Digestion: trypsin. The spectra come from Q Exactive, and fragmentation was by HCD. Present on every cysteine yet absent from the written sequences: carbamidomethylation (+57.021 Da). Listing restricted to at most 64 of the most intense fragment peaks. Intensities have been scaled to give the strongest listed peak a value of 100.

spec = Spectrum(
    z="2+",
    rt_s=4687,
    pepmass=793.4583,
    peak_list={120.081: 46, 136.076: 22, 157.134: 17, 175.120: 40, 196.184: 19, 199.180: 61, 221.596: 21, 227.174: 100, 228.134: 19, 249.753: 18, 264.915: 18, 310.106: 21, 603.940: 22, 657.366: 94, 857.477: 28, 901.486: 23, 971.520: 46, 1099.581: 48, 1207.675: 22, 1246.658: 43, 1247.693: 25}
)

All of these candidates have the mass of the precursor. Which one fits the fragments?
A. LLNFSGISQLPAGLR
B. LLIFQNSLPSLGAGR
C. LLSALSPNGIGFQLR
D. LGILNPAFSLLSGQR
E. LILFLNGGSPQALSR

Candidate B.

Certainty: near certain, 99%
What each peak is: 175.120 y1, 657.366 y7, 857.477 y9, 971.520 y10, 1099.581 y11, 1246.658 y12, 227.174 b2, 199.180 a2, 120.081 imm F